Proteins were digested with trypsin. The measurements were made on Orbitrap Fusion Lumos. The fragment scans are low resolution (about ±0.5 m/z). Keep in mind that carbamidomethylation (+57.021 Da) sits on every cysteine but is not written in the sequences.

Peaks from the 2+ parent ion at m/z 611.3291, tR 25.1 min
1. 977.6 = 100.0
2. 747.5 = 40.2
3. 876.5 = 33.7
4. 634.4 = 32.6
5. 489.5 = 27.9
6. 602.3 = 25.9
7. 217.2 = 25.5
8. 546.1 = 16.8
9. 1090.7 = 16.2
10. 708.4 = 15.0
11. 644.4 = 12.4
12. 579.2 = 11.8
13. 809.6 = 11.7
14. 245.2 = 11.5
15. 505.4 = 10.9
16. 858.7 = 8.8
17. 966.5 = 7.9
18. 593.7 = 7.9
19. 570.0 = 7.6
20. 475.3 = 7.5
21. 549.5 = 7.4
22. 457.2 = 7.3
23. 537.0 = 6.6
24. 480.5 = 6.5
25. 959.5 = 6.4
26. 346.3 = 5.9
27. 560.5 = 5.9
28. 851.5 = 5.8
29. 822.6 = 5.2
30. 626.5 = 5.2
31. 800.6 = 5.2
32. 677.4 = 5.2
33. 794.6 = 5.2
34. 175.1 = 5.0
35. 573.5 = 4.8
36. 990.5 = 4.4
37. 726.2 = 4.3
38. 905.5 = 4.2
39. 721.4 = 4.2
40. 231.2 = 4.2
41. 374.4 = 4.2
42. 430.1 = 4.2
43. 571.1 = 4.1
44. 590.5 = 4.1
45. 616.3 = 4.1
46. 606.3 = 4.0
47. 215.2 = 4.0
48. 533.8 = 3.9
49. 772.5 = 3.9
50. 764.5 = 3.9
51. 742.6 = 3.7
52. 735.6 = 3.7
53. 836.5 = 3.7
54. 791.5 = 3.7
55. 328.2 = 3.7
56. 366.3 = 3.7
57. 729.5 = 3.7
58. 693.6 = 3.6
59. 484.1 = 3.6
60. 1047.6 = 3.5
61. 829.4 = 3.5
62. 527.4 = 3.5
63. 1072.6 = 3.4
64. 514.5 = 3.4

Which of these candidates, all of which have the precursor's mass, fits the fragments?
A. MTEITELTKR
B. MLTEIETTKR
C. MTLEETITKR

Candidate B: MLTEIETTKR.

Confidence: 99%
Fragment matches: y_1 +R at 175.1, y_4 +TTK at 505.4, y_5 +E at 634.4, y_6 +I at 747.5, y_7 +E at 876.5, y_8 +T at 977.6, y_8^2 at 489.5, y_9 +L at 1090.7, y_9^2 at 546.1, b_2 +ML at 245.2, b_3 +T at 346.3, b_4 +E at 475.3, b_9 at 1047.6, y_5-18 at 616.3, y_6-18 at 729.5, y_8-18 at 959.5, y_9-18 at 1072.6, b_3-18 at 328.2, b_4-18 at 457.2, a_2 at 217.2, precursor-18^2 at 602.3